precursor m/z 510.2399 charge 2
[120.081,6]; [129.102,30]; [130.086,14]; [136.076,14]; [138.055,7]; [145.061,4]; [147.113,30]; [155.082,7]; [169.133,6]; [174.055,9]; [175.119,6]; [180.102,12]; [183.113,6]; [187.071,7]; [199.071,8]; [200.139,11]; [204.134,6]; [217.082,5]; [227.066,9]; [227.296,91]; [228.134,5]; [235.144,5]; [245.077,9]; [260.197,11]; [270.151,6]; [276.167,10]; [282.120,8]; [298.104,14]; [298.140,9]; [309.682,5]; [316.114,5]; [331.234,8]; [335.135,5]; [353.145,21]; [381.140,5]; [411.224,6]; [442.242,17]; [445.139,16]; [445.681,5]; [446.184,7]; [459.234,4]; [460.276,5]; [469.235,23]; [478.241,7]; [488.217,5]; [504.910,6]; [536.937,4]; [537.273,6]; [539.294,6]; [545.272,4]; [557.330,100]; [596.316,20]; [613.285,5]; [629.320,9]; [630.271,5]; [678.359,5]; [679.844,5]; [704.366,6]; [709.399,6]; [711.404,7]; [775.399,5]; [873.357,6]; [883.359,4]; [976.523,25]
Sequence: EDAM[+15.9949]PEALK
Confidence: high, 99%
Other candidates: none
Modified residues: oxidation on M4 | Formula: C42H70N10O17S | Calculated monoisotopic mass: 1018.4641 Da | Explained intensity: 40% | Backbone bonds with an ion: 7 of 8 | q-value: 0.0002 | Protein: FERM, ARHGEF and pleckstrin domain-containing protein 1 (FARP1, Q9Y4F1) | Location: 573-581 | Neutral mass: 1018.465 Da
Assignments:
147.113,y1
260.197,y2
331.234,y3
460.276,y4
557.330,y5
704.366,y6
775.399,y7
245.077,b2
316.114,b3
129.102,y1-H2O
130.086,y1-NH3
711.404,y7-CH4SO
227.066,b2-H2O
298.104,b3-H2O
445.139,b4-H2O
217.082,a2
478.241,precursor-CH4SO(2+)
298.140,int PEA
411.224,int PEAL

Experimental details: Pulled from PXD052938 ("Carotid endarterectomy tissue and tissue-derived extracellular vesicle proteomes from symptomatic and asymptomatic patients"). The specimen is from Homo sapiens. Proteolysis: trypsin. Acquisition details: instrument Orbitrap Exploris 480, fragmentation HCD.